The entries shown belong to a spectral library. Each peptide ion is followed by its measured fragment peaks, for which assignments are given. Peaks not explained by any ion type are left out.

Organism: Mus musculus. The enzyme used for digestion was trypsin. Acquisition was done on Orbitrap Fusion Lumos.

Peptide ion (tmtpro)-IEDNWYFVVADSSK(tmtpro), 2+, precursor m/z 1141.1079
mz=136.078 rel_int=28 assignment=Y immonium
mz=305.217 rel_int=75 assignment=cleaved tag
mz=390.307 rel_int=49 assignment=a1
mz=418.304 rel_int=48 assignment=b1
mz=451.322 rel_int=63 assignment=y1
mz=547.353 rel_int=33 assignment=b2
mz=625.389 rel_int=84 assignment=y3
mz=662.365 rel_int=90 assignment=b3
mz=740.405 rel_int=47 assignment=y4
mz=776.413 rel_int=91 assignment=b4
mz=811.451 rel_int=60 assignment=y5
mz=934.499 rel_int=75 assignment=a5
mz=962.497 rel_int=100 assignment=b5
mz=1125.562 rel_int=83 assignment=b6
mz=1272.643 rel_int=71 assignment=b7
Certainty: firm, 99%

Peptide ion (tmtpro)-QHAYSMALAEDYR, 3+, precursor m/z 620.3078
mz=102.056 rel_int=11 assignment=E immonium
mz=110.072 rel_int=100 assignment=H immonium
mz=136.076 rel_int=36 assignment=Y immonium
mz=175.121 rel_int=19 assignment=y1
mz=185.128 rel_int=4 assignment=AL internal
mz=285.671 rel_int=55 assignment=b2++
mz=305.216 rel_int=24 assignment=cleaved tag
mz=321.192 rel_int=26 assignment=b3++
mz=338.185 rel_int=47 assignment=y2
mz=402.725 rel_int=5 assignment=b4++
mz=405.280 rel_int=7 assignment=a1
mz=433.275 rel_int=60 assignment=b1
mz=437.232 rel_int=25 assignment=b5-H2O++
mz=446.239 rel_int=10 assignment=b5++
mz=502.745 rel_int=5 assignment=b6-H2O++
mz=570.336 rel_int=11 assignment=b2
mz=641.375 rel_int=7 assignment=b3
mz=653.296 rel_int=11 assignment=y5
mz=766.370 rel_int=6 assignment=y6
mz=837.416 rel_int=9 assignment=y7
mz=968.445 rel_int=6 assignment=y8
mz=1055.488 rel_int=11 assignment=y9
mz=1218.546 rel_int=6 assignment=y10
Certainty: firm, 99%

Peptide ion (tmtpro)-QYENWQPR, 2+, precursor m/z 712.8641
mz=101.071 rel_int=30 assignment=Q immonium
mz=112.088 rel_int=27 assignment=R-NH3 immonium
mz=136.077 rel_int=39 assignment=Y immonium
mz=159.092 rel_int=72 assignment=W immonium
mz=175.120 rel_int=74 assignment=y1
mz=255.146 rel_int=69 assignment=y2-NH3
mz=272.173 rel_int=83 assignment=y2
mz=305.216 rel_int=40 assignment=cleaved tag
mz=400.233 rel_int=26 assignment=y3
mz=433.274 rel_int=57 assignment=b1
mz=586.309 rel_int=27 assignment=y4
mz=596.339 rel_int=37 assignment=b2
mz=683.323 rel_int=24 assignment=y5-NH3
mz=700.356 rel_int=81 assignment=y5
mz=725.384 rel_int=42 assignment=b3
mz=839.425 rel_int=100 assignment=b4
mz=992.473 rel_int=46 assignment=y7
mz=1025.516 rel_int=20 assignment=b5
Certainty: good, 90%